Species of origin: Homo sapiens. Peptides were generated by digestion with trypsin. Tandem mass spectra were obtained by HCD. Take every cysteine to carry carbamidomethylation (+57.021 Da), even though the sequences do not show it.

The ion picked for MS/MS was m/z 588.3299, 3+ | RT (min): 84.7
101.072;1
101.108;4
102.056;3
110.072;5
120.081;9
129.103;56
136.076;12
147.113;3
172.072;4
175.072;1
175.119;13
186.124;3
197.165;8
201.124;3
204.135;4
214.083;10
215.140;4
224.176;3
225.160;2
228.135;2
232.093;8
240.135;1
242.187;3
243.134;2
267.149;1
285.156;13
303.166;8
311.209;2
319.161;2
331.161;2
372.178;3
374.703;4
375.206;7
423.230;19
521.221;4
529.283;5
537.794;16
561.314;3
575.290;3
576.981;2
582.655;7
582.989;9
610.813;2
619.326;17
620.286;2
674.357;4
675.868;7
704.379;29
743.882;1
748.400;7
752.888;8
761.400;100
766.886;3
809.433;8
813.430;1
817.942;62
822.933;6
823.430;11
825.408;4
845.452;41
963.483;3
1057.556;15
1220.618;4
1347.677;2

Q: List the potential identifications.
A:
#1 KLNGLYPFRVNSAQR	99%

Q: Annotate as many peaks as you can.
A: 761.400 y13^2 | 817.942 y14^2 | 704.379 y12^2 | 619.326 y10^2 | 537.794 y9^2 | 1057.556 y9-NH3 | 285.156 internal-LNG | 175.119 y1 | 136.076 immonium Y | 120.081 immonium F | 582.989 prec-NH3^3 13C | 752.888 y13-NH3^2 | 809.433 y14-NH3^2 | 582.655 prec-NH3^3 | 675.868 y11^2 | 529.283 y9-NH3^2 | 101.108 a1 | 674.357 y6 | 172.072 internal-NG | 1220.618 y10-NH3 | 242.187 b2 | 575.290 y5 | 224.176 b2-H2O | 228.135 internal-LN | 610.813 y10-NH3^2 | 225.160 b2-NH3 | 813.430 y7-NH3 | 101.072 immonium Q

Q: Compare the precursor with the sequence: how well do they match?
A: With a calculated m/z of 588.3286, the error comes to +2.3 ppm.

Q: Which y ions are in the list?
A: y1, y5, y6, y9, y10, y11, y12, y13 and y14.

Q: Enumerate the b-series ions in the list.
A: b2.